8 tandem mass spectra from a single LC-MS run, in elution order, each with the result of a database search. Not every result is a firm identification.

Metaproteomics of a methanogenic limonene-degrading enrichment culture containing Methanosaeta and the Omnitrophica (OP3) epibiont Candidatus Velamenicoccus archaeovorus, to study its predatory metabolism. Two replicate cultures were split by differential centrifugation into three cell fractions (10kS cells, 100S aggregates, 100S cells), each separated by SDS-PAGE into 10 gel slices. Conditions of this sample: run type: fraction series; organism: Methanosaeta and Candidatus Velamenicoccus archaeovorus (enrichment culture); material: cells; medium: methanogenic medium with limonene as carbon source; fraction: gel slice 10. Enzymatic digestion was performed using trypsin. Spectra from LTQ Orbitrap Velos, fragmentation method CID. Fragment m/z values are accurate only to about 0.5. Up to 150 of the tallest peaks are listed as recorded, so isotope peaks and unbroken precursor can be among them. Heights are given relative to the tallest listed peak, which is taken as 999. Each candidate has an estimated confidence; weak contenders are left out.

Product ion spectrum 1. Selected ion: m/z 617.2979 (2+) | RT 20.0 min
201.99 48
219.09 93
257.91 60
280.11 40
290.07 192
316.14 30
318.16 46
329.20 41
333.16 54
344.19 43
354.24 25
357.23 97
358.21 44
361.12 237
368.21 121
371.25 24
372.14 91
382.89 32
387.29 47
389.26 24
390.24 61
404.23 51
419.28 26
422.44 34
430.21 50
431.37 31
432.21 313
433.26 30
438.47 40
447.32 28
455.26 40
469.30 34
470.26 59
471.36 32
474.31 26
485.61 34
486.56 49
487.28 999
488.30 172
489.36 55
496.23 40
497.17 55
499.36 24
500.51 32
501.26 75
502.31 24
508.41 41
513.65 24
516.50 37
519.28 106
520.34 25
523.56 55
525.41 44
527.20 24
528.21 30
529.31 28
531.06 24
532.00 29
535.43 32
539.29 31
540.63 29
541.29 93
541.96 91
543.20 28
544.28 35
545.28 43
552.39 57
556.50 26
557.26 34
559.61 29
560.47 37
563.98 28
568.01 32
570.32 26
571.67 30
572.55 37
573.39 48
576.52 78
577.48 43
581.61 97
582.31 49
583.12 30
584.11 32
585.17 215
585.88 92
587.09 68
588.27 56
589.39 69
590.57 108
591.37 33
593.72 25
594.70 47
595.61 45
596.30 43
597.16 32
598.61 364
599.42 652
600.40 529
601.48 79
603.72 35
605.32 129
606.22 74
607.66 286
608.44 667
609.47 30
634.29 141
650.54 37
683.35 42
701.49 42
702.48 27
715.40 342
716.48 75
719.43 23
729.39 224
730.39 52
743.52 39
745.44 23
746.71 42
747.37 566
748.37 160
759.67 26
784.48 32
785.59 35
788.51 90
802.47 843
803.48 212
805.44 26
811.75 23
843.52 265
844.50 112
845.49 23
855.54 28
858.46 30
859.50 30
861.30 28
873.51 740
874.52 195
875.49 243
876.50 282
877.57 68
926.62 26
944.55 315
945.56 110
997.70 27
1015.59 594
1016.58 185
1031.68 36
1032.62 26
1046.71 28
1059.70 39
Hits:
1. AM[+15.9949]AAASDLPNTR	secure
Chemical formula: C49H84N16O19S | Theoretical neutral mass: 1232.5819 Da | Measured neutral mass: 1232.581 Da
Matched peaks: [(390.24, "y3"), (487.28, "y4"), (600.40, "y5"), (715.40, "y6"), (802.47, "y7"), (873.51, "y8"), (944.55, "y9"), (1015.59, "y10"), (219.09, "b2"), (290.07, "b3"), (361.12, "b4"), (432.21, "b5"), (519.28, "b6"), (634.29, "b7"), (747.37, "b8"), (372.14, "y3-H2O"), (469.30, "y4-H2O"), (784.48, "y7-H2O"), (501.26, "b6-H2O"), (729.39, "b8-H2O"), (333.16, "a4"), (404.23, "a5"), (608.44, "prec-H2O^2"), (433.26, "b5 13C"), (488.30, "y4 13C"), (502.31, "b6-H2O 13C"), (520.34, "b6 13C"), (601.48, "y5 13C"), (716.48, "y6 13C"), (730.39, "b8-H2O 13C"), (748.37, "b8 13C"), (803.48, "y7 13C"), (874.52, "y8 13C"), (945.56, "y9 13C"), (1016.58, "y10 13C")]

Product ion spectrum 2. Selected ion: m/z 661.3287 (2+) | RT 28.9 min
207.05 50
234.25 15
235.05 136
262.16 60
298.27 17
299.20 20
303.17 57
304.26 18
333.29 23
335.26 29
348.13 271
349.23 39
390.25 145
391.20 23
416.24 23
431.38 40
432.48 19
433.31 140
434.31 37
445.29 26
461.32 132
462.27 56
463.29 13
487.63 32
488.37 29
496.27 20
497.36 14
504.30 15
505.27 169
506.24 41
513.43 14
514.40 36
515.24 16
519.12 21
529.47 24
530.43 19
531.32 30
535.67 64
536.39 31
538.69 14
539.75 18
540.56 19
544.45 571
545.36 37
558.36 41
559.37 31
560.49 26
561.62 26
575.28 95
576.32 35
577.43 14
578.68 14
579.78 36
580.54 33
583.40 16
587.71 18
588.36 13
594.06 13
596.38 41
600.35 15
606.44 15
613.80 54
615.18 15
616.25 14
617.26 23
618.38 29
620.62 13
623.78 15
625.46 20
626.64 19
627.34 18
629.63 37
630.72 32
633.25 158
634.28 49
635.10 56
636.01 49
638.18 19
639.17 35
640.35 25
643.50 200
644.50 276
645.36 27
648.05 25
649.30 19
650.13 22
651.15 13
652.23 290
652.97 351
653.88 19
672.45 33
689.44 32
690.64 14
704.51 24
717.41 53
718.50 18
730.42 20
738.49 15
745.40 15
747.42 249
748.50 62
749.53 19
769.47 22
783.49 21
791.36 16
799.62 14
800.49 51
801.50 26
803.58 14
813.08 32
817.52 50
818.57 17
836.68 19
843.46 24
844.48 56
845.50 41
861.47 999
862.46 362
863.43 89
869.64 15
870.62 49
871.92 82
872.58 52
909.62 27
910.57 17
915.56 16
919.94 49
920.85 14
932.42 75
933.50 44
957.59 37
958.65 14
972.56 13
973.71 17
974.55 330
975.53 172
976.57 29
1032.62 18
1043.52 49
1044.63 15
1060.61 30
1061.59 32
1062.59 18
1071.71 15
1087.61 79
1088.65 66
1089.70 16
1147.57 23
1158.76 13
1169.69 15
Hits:
1. YALINNQN[+0.9840]GASR	secure
Chemical formula: C55H88N18O20 | Theoretical neutral mass: 1320.6422 Da | Measured neutral mass: 1320.643 Da
Matched peaks: [(262.16, "y2"), (333.29, "y3"), (390.25, "y4"), (505.27, "y5"), (633.25, "y6"), (747.42, "y7"), (861.47, "y8"), (974.55, "y9"), (1087.61, "y10"), (544.45, "y10^2"), (235.05, "b2"), (348.13, "b3"), (461.32, "b4"), (575.28, "b5"), (689.44, "b6"), (817.52, "b7"), (932.42, "b8"), (1060.61, "b10"), (1147.57, "b11"), (843.46, "y8-H2O"), (558.36, "b5-NH3"), (672.45, "b6-NH3"), (800.49, "b7-NH3"), (1043.52, "b10-NH3"), (207.05, "a2"), (433.31, "a4"), (652.23, "prec-H2O^2"), (391.20, "y4 13C"), (462.27, "b4 13C"), (506.24, "y5 13C"), (576.32, "b5 13C"), (634.28, "y6 13C"), (690.64, "b6 13C"), (748.50, "y7 13C"), (801.50, "b7-NH3 13C"), (818.57, "b7 13C"), (862.46, "y8 13C"), (933.50, "b8 13C"), (975.53, "y9 13C"), (1044.63, "b10-NH3 13C"), (1088.65, "y10 13C")]

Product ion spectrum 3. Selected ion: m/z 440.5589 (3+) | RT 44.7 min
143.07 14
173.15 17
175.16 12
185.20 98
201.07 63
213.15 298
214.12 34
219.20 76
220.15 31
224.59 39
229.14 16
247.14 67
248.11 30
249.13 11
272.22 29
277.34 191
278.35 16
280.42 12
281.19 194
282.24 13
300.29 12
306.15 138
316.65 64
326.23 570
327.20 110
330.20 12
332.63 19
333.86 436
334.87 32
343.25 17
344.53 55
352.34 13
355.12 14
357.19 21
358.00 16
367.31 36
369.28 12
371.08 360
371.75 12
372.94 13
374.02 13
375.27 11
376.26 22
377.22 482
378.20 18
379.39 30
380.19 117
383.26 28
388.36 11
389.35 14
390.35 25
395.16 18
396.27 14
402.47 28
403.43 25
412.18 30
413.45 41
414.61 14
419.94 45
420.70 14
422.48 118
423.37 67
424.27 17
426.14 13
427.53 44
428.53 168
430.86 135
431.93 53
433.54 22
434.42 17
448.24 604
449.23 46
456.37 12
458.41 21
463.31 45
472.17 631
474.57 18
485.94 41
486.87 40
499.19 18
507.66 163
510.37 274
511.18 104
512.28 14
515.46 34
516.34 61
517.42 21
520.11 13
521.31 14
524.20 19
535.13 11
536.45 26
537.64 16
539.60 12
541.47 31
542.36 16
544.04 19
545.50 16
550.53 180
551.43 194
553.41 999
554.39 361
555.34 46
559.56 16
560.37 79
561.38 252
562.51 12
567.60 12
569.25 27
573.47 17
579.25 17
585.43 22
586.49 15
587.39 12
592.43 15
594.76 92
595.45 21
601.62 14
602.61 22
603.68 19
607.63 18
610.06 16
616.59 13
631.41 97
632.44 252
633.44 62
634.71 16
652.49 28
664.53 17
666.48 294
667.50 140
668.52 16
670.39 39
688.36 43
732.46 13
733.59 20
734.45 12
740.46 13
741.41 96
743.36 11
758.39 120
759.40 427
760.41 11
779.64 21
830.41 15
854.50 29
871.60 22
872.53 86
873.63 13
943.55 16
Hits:
1. LSAN[+0.9840]EATAIAAMR	probable
Chemical formula: C54H94N16O20S | Theoretical neutral mass: 1318.6551 Da | Measured neutral mass: 1318.655 Da
Matched peaks: [(306.15, "y2"), (377.22, "y3"), (448.24, "y4"), (561.38, "y5"), (281.19, "y5^2"), (632.44, "y6"), (367.31, "y7^2"), (560.37, "y11^2"), (201.07, "b2"), (272.22, "b3"), (688.36, "b7"), (759.40, "b8"), (380.19, "b8^2"), (872.53, "b9"), (472.17, "b10^2"), (507.66, "b11^2"), (551.43, "y11-H2O^2"), (569.25, "b6-H2O"), (741.41, "b8-H2O"), (371.08, "b8-H2O^2"), (854.50, "b9-H2O"), (378.20, "y3 13C"), (449.23, "y4 13C"), (562.51, "y5 13C"), (633.44, "y6 13C"), (760.41, "b8 13C"), (873.63, "b9 13C")]

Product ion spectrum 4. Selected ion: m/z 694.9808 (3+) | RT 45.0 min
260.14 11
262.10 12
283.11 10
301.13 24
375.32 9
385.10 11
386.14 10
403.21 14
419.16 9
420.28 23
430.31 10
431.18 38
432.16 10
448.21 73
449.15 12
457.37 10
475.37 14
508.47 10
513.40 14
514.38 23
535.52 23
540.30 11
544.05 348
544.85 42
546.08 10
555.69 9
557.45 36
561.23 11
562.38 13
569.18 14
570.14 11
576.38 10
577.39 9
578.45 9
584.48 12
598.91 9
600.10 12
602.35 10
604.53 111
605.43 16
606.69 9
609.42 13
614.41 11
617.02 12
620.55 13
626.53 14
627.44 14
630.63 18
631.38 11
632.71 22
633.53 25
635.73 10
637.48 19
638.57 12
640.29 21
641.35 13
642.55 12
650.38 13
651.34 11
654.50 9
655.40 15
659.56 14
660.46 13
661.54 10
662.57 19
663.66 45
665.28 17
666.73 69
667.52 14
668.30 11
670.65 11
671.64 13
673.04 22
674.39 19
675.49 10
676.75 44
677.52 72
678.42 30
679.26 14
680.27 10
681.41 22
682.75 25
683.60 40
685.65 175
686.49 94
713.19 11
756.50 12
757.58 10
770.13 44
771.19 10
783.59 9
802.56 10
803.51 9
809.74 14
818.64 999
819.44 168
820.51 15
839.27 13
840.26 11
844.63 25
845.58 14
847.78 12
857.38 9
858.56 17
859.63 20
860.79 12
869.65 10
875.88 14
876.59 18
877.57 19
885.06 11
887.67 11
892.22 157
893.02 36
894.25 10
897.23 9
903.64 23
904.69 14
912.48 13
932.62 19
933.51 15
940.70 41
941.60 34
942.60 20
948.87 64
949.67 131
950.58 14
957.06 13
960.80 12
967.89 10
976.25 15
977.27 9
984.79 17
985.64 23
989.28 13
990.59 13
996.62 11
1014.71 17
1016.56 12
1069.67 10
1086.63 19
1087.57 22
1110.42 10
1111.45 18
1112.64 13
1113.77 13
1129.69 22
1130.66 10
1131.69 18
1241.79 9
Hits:
1. N[+0.9840]ANFPYPAPPKETDDYDK	uncertain
2. NAN[+0.9840]FPYPAPPKETDDYDK	outside chance
Measured neutral mass: 2081.921 Da
Matched peaks (first sequence): [(604.53, "y10^2"), (770.13, "y13^2"), (818.64, "y14^2"), (892.22, "y15^2"), (948.87, "y16^2"), (301.13, "b3"), (448.21, "b4"), (431.18, "b4-NH3"), (432.16, "b4-NH3 13C"), (449.15, "b4 13C")]

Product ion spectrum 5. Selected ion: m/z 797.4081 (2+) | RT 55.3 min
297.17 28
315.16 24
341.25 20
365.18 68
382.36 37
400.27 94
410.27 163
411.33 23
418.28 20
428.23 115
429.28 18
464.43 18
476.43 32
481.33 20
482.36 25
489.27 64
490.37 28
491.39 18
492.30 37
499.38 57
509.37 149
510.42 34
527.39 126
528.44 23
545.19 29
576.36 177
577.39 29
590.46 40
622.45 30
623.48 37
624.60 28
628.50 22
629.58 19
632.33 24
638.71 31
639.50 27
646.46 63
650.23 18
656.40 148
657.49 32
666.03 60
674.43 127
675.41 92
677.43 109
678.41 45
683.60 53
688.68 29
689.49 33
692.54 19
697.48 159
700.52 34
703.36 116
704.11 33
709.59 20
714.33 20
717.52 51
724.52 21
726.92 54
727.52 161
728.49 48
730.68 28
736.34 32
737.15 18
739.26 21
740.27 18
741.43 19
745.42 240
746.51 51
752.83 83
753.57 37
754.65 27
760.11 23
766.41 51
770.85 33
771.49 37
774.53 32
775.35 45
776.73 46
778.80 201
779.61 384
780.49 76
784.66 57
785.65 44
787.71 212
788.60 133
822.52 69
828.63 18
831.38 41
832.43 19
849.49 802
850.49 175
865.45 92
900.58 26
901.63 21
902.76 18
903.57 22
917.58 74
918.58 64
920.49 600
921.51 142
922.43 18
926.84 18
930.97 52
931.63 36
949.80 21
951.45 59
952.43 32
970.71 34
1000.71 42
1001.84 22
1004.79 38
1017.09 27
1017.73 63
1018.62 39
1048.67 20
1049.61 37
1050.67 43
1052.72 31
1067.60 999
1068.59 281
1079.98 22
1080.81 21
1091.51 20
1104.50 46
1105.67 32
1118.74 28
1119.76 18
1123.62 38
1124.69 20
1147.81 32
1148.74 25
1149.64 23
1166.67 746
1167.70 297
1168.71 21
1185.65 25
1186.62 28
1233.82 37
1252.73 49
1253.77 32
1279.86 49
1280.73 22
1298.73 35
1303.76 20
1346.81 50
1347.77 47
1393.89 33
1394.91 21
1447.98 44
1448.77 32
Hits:
1. NLIEATEFVSAQDR isolated at M+1	favoured
Measured neutral mass: 1592.802 Da (M+1 peak)
Matched peaks: [(489.27, "y4"), (576.36, "y5"), (951.45, "y8"), (1123.62, "y10"), (341.25, "b3"), (771.49, "b7"), (1104.50, "b10"), (1303.76, "b12"), (400.27, "y3-H2O"), (674.43, "y12-H2O^2"), (787.71, "prec-H2O^2"), (490.37, "y4 13C"), (577.39, "y5 13C"), (952.43, "y8 13C"), (1124.69, "y10 13C")]

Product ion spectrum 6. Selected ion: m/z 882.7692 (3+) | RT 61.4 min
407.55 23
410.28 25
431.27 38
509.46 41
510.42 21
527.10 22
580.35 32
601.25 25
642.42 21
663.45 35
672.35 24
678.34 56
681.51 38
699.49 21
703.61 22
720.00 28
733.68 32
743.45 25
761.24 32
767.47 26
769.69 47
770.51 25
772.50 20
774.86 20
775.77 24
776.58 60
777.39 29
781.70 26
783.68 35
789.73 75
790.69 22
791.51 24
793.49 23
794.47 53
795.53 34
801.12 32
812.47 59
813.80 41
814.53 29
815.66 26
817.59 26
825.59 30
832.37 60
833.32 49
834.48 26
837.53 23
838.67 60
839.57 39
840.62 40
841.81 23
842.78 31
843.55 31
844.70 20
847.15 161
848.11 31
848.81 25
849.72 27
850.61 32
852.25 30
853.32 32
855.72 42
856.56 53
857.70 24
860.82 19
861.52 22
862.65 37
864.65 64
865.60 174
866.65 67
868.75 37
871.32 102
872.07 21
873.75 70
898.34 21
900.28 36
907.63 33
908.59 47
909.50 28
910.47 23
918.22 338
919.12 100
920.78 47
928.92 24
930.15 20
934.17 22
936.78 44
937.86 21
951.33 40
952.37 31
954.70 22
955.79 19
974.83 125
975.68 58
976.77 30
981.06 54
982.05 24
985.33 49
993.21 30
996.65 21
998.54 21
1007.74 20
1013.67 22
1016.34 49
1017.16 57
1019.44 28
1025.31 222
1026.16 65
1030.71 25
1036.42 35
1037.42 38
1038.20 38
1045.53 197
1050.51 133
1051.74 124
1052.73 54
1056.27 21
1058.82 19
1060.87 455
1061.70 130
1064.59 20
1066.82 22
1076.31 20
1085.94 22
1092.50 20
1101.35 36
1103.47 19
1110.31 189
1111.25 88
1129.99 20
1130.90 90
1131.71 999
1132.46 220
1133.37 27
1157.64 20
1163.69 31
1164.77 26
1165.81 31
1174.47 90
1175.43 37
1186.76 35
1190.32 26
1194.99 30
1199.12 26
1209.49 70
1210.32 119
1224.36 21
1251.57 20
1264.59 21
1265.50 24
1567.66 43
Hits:
1. EVAQVATIAAN[+0.9840]GDNKIGSDIAEAMEK	favoured
2. EVAQVATIAANGDN[+0.9840]KIGSDIAEAMEK	outside chance
Measured neutral mass: 2645.286 Da
Matched peaks (first sequence): [(1050.51, "y10"), (847.15, "y16^2"), (918.22, "y18^2"), (974.83, "y19^2"), (1025.31, "y20^2"), (1060.87, "y21^2"), (1110.31, "y22^2"), (1174.47, "y23^2"), (699.49, "b7"), (812.47, "b8"), (871.32, "b18^2"), (865.60, "b9-H2O"), (866.65, "b9-H2O 13C")]

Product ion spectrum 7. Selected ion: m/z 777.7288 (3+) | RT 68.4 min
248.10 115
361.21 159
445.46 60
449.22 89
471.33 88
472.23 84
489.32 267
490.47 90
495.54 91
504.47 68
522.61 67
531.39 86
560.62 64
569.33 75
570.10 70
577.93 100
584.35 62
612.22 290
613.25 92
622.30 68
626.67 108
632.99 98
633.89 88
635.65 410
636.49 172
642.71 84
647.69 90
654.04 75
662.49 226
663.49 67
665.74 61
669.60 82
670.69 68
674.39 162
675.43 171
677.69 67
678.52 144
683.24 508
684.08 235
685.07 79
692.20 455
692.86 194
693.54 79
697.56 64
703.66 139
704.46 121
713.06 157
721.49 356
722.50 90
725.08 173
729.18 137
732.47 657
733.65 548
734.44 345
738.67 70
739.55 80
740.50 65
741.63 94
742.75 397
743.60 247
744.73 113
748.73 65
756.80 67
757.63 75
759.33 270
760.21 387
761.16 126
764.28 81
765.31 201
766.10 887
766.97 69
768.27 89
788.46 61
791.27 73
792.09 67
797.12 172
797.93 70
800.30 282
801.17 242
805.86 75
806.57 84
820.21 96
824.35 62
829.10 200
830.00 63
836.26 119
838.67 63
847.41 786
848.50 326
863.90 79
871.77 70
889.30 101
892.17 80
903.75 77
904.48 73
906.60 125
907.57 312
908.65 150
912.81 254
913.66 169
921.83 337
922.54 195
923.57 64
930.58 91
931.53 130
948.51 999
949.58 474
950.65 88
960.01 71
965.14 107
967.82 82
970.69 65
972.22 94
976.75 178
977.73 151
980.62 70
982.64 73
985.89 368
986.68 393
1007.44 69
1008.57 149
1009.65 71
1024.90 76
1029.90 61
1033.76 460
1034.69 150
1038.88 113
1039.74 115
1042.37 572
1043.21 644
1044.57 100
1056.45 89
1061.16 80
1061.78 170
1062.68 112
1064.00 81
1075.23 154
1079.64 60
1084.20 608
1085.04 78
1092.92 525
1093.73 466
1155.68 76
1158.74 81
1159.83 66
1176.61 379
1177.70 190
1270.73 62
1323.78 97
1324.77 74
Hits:
1. VHGGLGTVN[+0.9840]ATFDLTDGWQLTK	probable
Chemical formula: C104H159N27O34 | Theoretical neutral mass: 2330.1543 Da | Measured neutral mass: 2330.165 Da
Matched peaks: [(248.10, "y2"), (489.32, "y4"), (675.43, "y5"), (732.47, "y6"), (847.41, "y7"), (948.51, "y8"), (1176.61, "y10"), (1323.78, "y11"), (662.49, "y11^2"), (713.06, "y12^2"), (805.86, "y14^2"), (622.30, "b7"), (721.49, "b8"), (907.57, "b10"), (1008.57, "b11"), (1155.68, "b12"), (1270.73, "b13"), (635.65, "b13^2"), (692.20, "b14^2"), (742.75, "b15^2"), (829.10, "b17^2"), (921.83, "b18^2"), (985.89, "b19^2"), (1042.37, "b20^2"), (1092.92, "b21^2"), (471.33, "y4-H2O"), (931.53, "y8-NH3"), (1044.57, "y9-NH3"), (1084.20, "b21-H2O^2"), (361.21, "y3 or b8^2"), (490.47, "y4 13C"), (722.50, "b8 13C"), (848.50, "y7 13C"), (908.65, "b10 13C"), (949.58, "y8 13C"), (1009.65, "b11 13C"), (1177.70, "y10 13C"), (1324.77, "y11 13C")]

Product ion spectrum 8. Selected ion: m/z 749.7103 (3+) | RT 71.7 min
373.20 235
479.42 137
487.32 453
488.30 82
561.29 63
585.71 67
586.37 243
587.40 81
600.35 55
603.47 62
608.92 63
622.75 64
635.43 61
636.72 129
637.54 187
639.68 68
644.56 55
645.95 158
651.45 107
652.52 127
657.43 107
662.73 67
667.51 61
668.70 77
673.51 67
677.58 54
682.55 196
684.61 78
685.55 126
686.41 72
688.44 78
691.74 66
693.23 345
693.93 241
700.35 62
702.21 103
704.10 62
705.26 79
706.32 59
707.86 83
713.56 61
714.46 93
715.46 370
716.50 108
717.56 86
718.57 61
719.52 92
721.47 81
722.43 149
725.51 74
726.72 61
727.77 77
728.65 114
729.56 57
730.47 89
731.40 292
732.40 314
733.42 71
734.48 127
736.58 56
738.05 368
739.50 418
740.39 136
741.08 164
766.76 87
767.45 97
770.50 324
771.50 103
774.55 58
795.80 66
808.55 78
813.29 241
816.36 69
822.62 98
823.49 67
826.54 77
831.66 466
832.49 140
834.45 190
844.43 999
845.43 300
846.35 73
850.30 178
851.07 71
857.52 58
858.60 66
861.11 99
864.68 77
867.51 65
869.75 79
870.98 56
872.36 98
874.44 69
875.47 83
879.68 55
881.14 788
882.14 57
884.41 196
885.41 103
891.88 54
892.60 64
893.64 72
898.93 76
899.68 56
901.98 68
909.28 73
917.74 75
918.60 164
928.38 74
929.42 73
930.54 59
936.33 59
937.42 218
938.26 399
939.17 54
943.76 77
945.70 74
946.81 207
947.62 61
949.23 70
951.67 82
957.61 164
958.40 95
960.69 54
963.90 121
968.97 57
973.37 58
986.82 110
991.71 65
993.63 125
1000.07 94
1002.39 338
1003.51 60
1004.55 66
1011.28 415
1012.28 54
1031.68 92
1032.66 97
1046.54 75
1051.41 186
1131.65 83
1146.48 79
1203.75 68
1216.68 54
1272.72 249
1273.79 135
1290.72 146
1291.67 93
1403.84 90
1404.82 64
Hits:
1. IIEGPFLNFN[+0.9840]GSIEEVNPEK	probable
Chemical formula: C102H155N23O34 | Theoretical neutral mass: 2246.1107 Da | Measured neutral mass: 2246.109 Da
Matched peaks: [(373.20, "y3"), (487.32, "y4"), (586.37, "y5"), (715.46, "y6"), (844.43, "y7"), (957.61, "y8"), (479.42, "y8^2"), (1216.68, "y11"), (608.92, "y11^2"), (682.55, "y12^2"), (739.50, "y13^2"), (946.81, "y17^2"), (1011.28, "y18^2"), (657.43, "b6"), (770.50, "b7"), (1031.68, "b9"), (1290.72, "b12"), (645.95, "b12^2"), (1403.84, "b13"), (831.66, "b15^2"), (881.14, "b16^2"), (938.26, "b17^2"), (986.82, "b18^2"), (867.51, "b8-NH3"), (822.62, "b15-H2O^2"), (488.30, "y4 13C"), (587.40, "y5 13C"), (716.50, "y6 13C"), (771.50, "b7 13C"), (845.43, "y7 13C"), (1291.67, "b12 13C"), (1404.82, "b13 13C")]